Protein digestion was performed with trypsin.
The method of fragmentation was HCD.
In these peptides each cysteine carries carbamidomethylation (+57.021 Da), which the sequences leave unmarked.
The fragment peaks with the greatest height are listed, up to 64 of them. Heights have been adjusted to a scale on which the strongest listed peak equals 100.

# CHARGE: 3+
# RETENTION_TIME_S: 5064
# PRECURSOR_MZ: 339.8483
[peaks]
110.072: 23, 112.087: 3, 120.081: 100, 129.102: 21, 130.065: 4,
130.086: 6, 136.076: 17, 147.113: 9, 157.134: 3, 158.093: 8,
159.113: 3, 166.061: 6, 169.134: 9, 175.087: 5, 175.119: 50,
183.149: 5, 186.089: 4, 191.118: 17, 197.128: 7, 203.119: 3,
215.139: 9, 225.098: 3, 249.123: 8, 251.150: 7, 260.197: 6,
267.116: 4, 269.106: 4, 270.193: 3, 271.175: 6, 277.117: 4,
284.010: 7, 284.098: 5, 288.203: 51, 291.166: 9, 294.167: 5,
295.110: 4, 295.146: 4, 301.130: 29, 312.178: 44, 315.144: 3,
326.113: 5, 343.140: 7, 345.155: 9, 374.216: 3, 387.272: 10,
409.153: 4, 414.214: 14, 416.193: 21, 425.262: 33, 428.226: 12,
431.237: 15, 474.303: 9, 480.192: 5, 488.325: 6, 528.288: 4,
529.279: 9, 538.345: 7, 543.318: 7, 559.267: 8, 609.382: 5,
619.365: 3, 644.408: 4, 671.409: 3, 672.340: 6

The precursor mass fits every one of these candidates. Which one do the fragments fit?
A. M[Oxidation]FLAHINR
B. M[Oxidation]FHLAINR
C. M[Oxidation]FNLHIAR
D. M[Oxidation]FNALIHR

M[Oxidation]FNALIHR, listed as D. Matching the b and y ions to the spectrum gives 2 for A, 2 for B, 4 for C and 8 for D.

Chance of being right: 99%
Peak identities:
- 110.072: imm H
- 112.087: imm R-17
- 120.081: imm F
- 158.093: y1-17
- 175.119: y1
- 186.089: NA internal
- 251.150: IH internal
- 267.116: a2
- 294.167: y2-18
- 295.110: b2
- 312.178: y2
- 345.155: b3-64
- 409.153: b3
- 416.193: b4-64
- 425.262: y3
- 480.192: b4
- 529.279: b5-64
- 538.345: y4
- 609.382: y5